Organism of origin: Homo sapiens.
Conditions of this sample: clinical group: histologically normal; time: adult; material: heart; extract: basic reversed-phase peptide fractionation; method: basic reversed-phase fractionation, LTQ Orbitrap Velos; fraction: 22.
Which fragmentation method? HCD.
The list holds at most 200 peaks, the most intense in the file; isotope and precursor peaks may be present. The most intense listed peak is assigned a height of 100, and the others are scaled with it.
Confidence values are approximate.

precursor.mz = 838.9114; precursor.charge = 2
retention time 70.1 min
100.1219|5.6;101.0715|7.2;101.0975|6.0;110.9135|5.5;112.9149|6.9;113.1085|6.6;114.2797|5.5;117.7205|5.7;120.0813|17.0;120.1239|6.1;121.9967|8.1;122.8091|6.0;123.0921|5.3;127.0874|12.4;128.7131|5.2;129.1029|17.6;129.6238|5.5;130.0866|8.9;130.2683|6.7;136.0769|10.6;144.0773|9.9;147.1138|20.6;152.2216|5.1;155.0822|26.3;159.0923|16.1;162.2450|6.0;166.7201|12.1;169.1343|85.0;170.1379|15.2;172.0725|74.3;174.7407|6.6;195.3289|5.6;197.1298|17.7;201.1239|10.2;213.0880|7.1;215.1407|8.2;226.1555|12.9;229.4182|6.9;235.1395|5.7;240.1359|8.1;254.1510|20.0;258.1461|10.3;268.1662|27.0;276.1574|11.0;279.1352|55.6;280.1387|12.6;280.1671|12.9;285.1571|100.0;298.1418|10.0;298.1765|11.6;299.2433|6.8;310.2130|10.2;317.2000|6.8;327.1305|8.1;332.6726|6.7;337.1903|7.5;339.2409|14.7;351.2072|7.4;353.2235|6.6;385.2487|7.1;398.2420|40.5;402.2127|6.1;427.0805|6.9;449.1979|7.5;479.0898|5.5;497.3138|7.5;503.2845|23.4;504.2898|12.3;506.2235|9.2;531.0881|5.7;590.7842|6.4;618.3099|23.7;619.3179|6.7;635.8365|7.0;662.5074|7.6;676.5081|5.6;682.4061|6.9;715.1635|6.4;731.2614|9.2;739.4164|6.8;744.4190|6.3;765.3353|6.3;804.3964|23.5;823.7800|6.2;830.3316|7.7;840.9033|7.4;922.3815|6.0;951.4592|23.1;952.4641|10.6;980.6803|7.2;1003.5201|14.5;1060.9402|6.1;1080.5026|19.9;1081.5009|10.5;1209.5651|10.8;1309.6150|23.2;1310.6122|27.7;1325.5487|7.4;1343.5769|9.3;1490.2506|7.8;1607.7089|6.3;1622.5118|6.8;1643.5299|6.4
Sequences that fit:
1) LGPVTQ(+0.98)EFWDNLEK, 85%
Mods: deamidation on Q6; Chemical formula: C77H113N17O25; Calculated mass: 1675.8094 Da; Precursor mass error: -0.7 ppm; Neutral mass: 1675.808 Da; Residues whose order the peaks leave open: L1-P3, N11-L12
Matched peaks:
- 1310.6122: y10
- 268.1662: b3
- 618.3099: y5
- 804.3964: y6
- 503.2845: y4
- 951.4592: y7
- 147.1138: y1
- 254.1510: int GPV
- 1080.5026: y8
- 129.1029: y1-H2O
- 120.0813: F immonium
- 159.0923: W immonium
- 280.1671: int PVT-H2O
- 504.2898: y4 13C
- 298.1765: int PVT
- 276.1574: y2
- 1209.5651: y9
- 952.4641: y7 13C
- 1081.5009: y8 13C
- 258.1461: y2-H2O
- 130.0866: y1-NH3
- 619.3179: y5 13C